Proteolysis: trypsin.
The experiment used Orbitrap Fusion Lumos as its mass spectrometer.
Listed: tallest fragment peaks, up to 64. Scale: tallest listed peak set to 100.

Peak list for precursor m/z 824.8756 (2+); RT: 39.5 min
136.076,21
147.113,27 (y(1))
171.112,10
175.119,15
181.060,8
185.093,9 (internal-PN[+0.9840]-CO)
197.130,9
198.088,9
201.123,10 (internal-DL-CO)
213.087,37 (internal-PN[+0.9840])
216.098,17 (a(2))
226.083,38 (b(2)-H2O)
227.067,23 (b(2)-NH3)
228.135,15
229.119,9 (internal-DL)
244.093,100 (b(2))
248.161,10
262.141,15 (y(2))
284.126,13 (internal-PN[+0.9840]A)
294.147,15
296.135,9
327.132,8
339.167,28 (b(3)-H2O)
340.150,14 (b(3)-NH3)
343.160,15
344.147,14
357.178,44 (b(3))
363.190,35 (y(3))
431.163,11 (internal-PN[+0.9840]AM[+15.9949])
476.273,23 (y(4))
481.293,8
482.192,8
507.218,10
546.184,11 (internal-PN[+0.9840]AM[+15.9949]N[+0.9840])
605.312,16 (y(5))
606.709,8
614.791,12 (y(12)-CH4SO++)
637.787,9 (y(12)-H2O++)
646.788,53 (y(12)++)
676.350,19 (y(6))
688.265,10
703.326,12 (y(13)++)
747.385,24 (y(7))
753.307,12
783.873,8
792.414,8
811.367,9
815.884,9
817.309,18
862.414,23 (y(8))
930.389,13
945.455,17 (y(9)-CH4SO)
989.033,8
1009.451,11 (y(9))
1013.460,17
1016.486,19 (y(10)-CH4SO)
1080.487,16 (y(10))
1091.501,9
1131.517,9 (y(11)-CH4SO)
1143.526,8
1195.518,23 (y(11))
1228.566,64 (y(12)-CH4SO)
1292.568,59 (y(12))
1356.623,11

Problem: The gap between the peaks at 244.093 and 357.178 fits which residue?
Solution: Taking the difference yields 113.085, in agreement with leucine or isoleucine (L/I), residue mass 113.084.

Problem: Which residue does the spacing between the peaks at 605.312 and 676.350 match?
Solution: The match is alanine (A): gap 71.038, residue mass 71.037.

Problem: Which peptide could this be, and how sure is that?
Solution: QDLPN[+0.9840]AM[+15.9949]N[+0.9840]AAEITDK
Reliability: 99%
Other candidates: none found

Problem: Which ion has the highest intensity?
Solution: Assignment for m/z 244.093: b(2), i.e. the first 2 residues (QD), charge 1+.

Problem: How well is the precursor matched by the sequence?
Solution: The calculated m/z comes out at 824.8722, for an error of +4.2 ppm.

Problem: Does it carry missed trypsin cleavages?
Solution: Missed sites: 0.